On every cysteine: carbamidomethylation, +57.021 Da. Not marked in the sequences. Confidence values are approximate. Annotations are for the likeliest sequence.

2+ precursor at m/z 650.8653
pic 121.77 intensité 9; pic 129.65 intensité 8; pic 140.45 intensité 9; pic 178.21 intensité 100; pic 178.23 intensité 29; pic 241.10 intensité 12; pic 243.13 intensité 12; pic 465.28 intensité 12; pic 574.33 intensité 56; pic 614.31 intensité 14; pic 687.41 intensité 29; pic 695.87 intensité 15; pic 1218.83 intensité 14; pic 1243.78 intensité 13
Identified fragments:
mz,ion
243.13,b2
465.28,y7^2+
574.33,y5
614.31,b4
687.41,y6
Best match: LEEK(+114.04)IGQLTR
Confidence in the match: 0.90
Chemical formula: C55H97N17O19
Error: +1.1 ppm
Intensity explained: 37%
Protein's organism: Homo sapiens
Observed mass: 1299.716 Da
Stretches of unproven order: L1-E2, G6-R10

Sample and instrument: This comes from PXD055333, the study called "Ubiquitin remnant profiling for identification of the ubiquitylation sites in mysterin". The biological source of the sample is Homo sapiens. The sample: strain: HEK293T; material: cells; extract: K-ε-GG ubiquitin remnant peptide enrichment. The protease used was trypsin. Instrument: Orbitrap Fusion Lumos, HCD.